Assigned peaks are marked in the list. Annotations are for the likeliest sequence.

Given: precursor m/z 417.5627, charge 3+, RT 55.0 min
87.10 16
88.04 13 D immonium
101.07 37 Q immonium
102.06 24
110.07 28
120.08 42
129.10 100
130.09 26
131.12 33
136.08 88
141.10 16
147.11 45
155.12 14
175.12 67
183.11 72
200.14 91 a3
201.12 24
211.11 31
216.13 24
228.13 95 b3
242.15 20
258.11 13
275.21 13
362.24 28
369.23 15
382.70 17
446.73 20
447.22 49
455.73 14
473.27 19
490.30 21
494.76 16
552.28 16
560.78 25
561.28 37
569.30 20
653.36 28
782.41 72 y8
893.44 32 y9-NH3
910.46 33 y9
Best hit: AVGLQPAGDVNLP
Probability: 90%
Formula: C55H91N15O18 | Calculated mass: 1249.6667 Da | Share of listed intensity explained: 27% | Cleavages seen: 3 of 12 | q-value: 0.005 | Observed mass: 1249.666 Da

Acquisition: The study's record names Homo sapiens and Mus musculus. Protein cleavage by trypsin. Instrument for these spectra: Q Exactive.